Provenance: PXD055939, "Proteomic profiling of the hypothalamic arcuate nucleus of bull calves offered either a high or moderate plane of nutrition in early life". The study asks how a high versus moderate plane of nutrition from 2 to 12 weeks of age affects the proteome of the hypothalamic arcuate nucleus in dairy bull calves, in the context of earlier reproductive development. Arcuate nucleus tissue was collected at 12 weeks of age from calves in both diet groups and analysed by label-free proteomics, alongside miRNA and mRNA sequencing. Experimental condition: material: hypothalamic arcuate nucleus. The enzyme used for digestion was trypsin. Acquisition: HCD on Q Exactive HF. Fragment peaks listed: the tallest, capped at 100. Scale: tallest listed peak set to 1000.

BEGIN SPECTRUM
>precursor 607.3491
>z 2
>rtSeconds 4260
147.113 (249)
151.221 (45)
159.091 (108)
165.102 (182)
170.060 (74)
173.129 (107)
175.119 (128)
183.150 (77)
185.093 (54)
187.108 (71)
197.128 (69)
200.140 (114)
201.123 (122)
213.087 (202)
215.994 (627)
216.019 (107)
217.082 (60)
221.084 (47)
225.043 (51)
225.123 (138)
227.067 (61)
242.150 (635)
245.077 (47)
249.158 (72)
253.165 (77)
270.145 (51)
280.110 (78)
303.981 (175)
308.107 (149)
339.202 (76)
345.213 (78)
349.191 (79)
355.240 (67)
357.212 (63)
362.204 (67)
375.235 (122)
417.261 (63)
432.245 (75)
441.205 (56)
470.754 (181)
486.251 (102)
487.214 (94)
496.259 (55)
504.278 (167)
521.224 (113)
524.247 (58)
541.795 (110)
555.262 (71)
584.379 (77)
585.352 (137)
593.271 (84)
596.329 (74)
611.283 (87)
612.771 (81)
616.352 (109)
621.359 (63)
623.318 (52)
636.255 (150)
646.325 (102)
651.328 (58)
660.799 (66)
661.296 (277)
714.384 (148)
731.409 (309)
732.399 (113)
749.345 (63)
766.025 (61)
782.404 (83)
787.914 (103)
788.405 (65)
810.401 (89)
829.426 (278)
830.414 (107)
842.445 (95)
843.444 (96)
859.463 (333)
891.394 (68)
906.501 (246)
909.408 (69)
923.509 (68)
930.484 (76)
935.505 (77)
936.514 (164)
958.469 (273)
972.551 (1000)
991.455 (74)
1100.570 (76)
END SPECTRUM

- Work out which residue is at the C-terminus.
  R, arginine.

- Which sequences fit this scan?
  LQLQNLESLR (confidence 99%)

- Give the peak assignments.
  972.55 [y8] | 242.15 [b2] | 859.46 [y7] | 731.41 [y6] | 504.28 [y4] | 714.38 [y6-NH3] | 225.12 [b2-NH3] | 175.12 [y1] | 375.24 [y3] | 843.44 [y7-NH3 isotope] | 842.45 [y7-NH3]

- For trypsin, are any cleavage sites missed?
  Zero missed sites.

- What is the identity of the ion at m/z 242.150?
  The signal at m/z 242.150 corresponds to b2, namely the first 2 residues (LQ), charge 1+.

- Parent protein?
  SRC kinase signaling inhibitor 1 (SRCIN1, F1N6S8), residues 743 to 752.